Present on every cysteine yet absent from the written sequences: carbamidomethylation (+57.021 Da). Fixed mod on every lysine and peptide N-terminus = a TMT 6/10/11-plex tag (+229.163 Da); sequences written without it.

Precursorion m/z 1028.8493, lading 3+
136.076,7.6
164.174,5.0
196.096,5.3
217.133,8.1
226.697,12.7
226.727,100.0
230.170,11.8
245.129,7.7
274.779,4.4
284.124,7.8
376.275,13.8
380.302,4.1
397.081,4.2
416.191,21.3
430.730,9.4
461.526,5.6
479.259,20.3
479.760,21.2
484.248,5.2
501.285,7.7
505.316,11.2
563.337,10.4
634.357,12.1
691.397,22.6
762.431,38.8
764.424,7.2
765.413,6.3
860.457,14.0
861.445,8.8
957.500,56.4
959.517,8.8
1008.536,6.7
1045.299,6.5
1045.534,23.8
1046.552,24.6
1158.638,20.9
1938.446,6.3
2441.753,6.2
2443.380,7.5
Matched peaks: y1 +K (376.275) | y2 +E (505.316) | y3 +E (634.357) | y5 +PE (860.457) | y5 2+ (430.730) | y6 +P (957.500) | y6 2+ (479.259) | b3 +FSV (563.337) | b4 +Q (691.397) | b5 +A (762.431) | b8 +PGE (1045.534) | b9 +I (1158.638) | int. PF-CO (217.133) | int. PF (245.129) | int. PGE (284.124) | int. PFNG (416.191) | Y immonium (136.076) | tag ion (230.170) | y6 2+ isotope (479.760) | b8 isotope (1046.552)
Sequence: FSVQAPGEIPFNGIYYDPPEEEK
Match probability: 90%
Calculated monoisotopic mass: 3083.5534 Da
Share of listed intensity explained: 62%
Bond coverage: 10 of 22
Measured neutral mass: 3083.526 Da
Order not shown by the fragments: F1-V3, P6-E8, P10-D17, P19-E20

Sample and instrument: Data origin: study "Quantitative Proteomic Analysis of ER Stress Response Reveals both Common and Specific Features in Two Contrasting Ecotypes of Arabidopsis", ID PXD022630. Sample source (organism): Arabidopsis thaliana. Sample details: material: whole seedlings. The digest was prepared with trypsin. The spectra come from Q Exactive, and fragmentation was by HCD.